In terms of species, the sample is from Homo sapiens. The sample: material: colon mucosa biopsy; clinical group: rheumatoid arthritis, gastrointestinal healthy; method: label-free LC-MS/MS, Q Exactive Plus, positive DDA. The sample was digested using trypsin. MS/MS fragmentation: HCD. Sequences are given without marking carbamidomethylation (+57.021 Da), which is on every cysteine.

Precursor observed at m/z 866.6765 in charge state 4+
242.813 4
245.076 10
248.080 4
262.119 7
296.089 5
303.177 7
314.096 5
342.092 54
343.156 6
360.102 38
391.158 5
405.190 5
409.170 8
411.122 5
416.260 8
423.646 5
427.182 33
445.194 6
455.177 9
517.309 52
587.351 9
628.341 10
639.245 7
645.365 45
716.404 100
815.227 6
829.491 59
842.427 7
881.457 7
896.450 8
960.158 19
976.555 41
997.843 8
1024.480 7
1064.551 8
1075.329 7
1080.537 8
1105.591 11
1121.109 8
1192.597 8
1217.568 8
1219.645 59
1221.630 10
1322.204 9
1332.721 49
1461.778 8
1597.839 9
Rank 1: EDDLNSFNATDLKDLSSHQLNEFLAQTLQR with an M+1 precursor (strong)
Formula: C148H232N42O54
Intensity explained: 73%
Cleavages seen: 16 of 29
Species: Homo sapiens
Measured neutral mass: 3462.677 Da (M+1 peak)
Fragment assignments:
716.404	y6
829.491	y7
1219.645	y10
342.092	b3-H2O
517.309	y4
1332.721	y11
645.365	y5
976.555	y8
360.102	b3
1105.591	y9
245.076	b2
628.341	y5-NH3
455.177	b4-H2O
1597.839	y13
416.260	y3
1064.551	y18^2+
1121.109	y19^2+
881.457	y23^3+
262.119	int(FN)
303.177	y2
391.158	int(NEF)